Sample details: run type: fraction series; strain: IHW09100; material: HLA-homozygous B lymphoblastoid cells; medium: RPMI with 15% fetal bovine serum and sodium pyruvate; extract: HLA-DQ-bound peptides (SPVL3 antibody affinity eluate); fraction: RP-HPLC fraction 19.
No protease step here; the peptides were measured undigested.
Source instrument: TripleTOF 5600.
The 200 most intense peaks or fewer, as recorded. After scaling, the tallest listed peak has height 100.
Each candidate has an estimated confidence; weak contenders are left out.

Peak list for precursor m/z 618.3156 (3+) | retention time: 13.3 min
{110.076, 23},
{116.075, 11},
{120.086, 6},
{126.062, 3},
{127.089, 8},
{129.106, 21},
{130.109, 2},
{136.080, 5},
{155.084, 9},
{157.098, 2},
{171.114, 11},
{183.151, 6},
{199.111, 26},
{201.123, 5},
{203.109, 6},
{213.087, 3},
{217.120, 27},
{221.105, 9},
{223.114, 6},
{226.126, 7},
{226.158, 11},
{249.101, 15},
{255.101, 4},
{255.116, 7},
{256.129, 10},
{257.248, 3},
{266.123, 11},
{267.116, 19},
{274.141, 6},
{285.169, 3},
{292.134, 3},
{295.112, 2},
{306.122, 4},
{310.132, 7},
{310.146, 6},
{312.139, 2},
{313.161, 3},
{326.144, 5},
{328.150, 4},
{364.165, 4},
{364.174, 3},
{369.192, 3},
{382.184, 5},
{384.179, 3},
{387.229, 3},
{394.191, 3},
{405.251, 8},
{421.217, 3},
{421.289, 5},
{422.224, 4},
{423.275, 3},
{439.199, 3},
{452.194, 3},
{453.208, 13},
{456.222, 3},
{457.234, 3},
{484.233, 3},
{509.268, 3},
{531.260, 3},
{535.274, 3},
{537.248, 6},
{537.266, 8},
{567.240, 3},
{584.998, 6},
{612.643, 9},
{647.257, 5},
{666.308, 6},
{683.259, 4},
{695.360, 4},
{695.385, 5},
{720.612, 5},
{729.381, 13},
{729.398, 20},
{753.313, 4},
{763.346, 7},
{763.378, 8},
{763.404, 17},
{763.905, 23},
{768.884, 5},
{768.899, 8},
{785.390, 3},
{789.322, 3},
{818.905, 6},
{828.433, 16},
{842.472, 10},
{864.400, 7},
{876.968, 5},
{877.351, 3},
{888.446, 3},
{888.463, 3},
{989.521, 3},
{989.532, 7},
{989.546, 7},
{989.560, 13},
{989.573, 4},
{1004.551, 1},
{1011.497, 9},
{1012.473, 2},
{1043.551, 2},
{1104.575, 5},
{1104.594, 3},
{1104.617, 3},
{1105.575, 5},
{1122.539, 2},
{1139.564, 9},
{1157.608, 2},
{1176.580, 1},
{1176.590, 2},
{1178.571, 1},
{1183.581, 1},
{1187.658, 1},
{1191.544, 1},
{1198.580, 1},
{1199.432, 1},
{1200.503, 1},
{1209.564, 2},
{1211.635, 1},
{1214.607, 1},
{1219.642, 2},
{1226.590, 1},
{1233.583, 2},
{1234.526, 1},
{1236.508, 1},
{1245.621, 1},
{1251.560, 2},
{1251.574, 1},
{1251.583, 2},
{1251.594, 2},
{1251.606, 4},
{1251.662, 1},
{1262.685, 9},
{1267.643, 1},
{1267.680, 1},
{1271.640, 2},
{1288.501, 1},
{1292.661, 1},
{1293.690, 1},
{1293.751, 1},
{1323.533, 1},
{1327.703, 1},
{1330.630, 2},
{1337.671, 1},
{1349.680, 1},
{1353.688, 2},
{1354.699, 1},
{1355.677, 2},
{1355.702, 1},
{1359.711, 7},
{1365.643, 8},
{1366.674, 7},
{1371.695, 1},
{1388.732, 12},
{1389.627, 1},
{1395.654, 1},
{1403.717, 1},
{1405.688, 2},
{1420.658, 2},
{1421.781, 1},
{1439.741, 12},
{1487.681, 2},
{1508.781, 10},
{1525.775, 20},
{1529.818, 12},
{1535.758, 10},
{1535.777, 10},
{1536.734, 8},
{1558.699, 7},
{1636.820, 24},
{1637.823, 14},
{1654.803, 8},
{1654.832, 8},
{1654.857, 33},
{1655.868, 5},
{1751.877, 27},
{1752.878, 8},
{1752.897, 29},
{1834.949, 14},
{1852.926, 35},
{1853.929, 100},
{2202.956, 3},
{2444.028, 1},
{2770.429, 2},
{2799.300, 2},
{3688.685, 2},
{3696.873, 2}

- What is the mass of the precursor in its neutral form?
  The expression (m/z − 1.00728) × 3 evaluates to 1851.925 Da.

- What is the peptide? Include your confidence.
  TPEHQRDFIARDLGPT
Confidence in the match: 0.99

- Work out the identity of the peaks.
  171.114 = a2, 199.111 = b2, 217.120 = y2, 256.129 = y3-H2O, 274.141 = y3, 310.146 = b3-H2O, 328.150 = b3, 364.165 = internal PEH, 387.229 = y4, 422.224 = internal HQR, 484.233 = y5-H2O, 509.268 = y13 3+, 537.248 = internal HQRD, 612.643 = precursor-NH3 3+, 729.381 = y7, 763.346 = internal PEHQRD, 763.404 = y13 2+, 763.905 = y13 2+ M+1, 818.905 = b14 2+, 842.472 = y8, 864.400 = b7, 989.546 = y9, 1104.575 = y10, 1105.575 = y10 M+1, 1178.571 = b10-NH3, 1371.695 = y12-NH3, 1388.732 = y12, 1508.781 = y13-NH3, 1525.775 = y13, 1636.820 = b14, 1637.823 = b14 M+1, 1654.832 = y14, 1751.877 = y15, 1752.878 = y15 M+1, 1752.897 = y15 M+1, 1852.926 = precursor